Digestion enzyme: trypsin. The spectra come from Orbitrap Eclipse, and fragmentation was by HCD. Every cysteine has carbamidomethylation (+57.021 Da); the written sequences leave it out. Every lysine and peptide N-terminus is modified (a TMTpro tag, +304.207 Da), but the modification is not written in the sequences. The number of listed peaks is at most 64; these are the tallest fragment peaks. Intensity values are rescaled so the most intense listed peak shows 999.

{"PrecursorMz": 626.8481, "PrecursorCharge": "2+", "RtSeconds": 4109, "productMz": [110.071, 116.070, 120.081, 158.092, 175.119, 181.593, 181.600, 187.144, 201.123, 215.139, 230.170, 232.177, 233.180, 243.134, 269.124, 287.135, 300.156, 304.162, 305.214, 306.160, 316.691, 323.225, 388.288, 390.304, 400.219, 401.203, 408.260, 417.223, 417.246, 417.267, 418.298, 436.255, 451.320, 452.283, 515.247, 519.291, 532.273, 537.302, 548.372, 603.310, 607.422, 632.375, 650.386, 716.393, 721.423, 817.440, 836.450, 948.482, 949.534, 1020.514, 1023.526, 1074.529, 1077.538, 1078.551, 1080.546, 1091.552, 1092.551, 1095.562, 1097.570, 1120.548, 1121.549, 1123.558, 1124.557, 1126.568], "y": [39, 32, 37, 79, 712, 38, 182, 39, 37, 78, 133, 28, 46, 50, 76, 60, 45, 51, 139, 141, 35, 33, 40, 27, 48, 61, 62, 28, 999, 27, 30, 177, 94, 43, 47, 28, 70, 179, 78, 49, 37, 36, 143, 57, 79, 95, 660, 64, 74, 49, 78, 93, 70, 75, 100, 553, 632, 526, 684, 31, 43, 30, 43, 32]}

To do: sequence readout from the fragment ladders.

Precursor (2+) at m/z 626.8481: neutral mass 1251.682 Da.

y series from the C-terminal end, starting value H2O + H+ (19.018):
y1 175.119: +156.101 = R
y2 304.162: +129.043 = E
y3 417.246: +113.084 = L/I
y4 532.273: +115.027 = D
y5 603.310: +71.037 = A
y6 716.393: +113.083 = L/I
y7 817.440: +101.047 = T
How far from the last y ion to MH+? 435.25 = M with the terminal +304.21

b ladder from the N-terminus, baseline proton = 1.007:
b1 436.255: +435.248 = M with the terminal +304.21
b2 537.302: +101.047 = T
b3 650.386: +113.084 = L/I
b4 721.423: +71.037 = A
b5 836.450: +115.027 = D
b6 949.534: +113.084 = L/I
Mass difference, last b ion to MH+ minus H2O: 285.14 = maybe E + R, or V + W; order not shown

Match = MTLADIER, mass (calc.) = 1251.682 Da. The masses do not tell L from I, so that choice is not read from the ladders.

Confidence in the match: confident, 99%
Matched peaks: 158.092 = y1-NH3 | 175.119 = y1 | 187.144 = int(TL-CO) | 215.139 = int(TL) | 243.134 = int(IE) | 287.135 = y2-NH3 | 300.156 = int(LAD) | 304.162 = y2 | 305.214 = tag ion | 400.219 = y3-NH3 | 401.203 = int(TLAD) | 408.260 = a1 | 417.246 = y3 | 436.255 = b1 | 515.247 = y4-NH3 | 519.291 = b2-H2O | 532.273 = y4 | 537.302 = b2 | 603.310 = y5 | 632.375 = b3-H2O | 650.386 = b3 | 716.393 = y6 | 721.423 = b4 | 817.440 = y7 | 836.450 = b5 | 949.534 = b6